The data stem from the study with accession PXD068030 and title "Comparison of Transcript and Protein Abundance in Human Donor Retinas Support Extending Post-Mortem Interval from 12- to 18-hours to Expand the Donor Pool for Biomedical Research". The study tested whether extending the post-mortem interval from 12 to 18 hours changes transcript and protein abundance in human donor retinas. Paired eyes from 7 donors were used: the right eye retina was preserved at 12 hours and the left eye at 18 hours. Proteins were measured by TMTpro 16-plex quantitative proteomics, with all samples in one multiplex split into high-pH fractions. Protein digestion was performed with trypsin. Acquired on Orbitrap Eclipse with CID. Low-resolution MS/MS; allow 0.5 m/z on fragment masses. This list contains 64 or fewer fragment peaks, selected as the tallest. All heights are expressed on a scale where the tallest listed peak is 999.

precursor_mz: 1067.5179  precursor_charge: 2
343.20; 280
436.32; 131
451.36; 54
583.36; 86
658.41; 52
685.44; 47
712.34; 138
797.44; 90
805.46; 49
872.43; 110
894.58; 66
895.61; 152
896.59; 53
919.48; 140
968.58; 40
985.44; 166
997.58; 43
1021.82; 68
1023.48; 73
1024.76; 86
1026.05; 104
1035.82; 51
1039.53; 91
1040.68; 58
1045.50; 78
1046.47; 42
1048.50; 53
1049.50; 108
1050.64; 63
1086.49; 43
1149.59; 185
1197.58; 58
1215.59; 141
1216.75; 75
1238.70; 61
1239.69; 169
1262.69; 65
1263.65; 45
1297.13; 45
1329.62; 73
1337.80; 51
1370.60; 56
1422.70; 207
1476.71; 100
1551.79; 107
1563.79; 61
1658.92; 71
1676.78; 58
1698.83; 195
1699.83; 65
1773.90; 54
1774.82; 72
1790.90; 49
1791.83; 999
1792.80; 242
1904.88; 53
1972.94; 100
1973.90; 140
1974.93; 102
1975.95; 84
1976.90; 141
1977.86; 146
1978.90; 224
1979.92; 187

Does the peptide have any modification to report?
Yes, the following: a TMTpro tag on the N-terminus and carbamidomethylation on C4.

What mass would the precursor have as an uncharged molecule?
2133.021 Da; that is (m/z − 1.00728) times 2.

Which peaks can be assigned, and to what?
m/z 1791.83: b12+
m/z 343.20: y3+
m/z 1792.80: b12+ isotope
m/z 1422.70: y12+
m/z 1698.83: y14+
m/z 1149.59: y10+
m/z 985.44: b5+
m/z 1215.59: b7+
m/z 919.48: y8+
m/z 712.34: b3+
m/z 436.32: b1+
m/z 872.43: b4+
m/z 1551.79: y13+
m/z 1476.71: b9+
m/z 583.36: b2+
m/z 1216.75: b7+ isotope
m/z 1329.62: b8+
m/z 1774.82: b12-NH3+
m/z 1658.92: b11-H2O+
m/z 1699.83: y14+ isotope
m/z 1262.69: y11+
m/z 1563.79: b10+
m/z 1676.78: b11+
m/z 1197.58: b7-H2O+
m/z 451.36: y8-H2O++
m/z 1773.90: b12-H2O+
m/z 1048.50: y9+
m/z 658.41: y6+
m/z 805.46: y7+
m/z 1263.65: y11+ isotope
m/z 1086.49: b6+

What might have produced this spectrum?
[TMTpro]-MFEC[Carbamidomethyl]ITENFSIDPAR, 99%

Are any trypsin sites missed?
None.

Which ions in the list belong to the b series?
b1, b2, b3, b4, b5, b6, b7, b8, b9, b10, b11 and b12.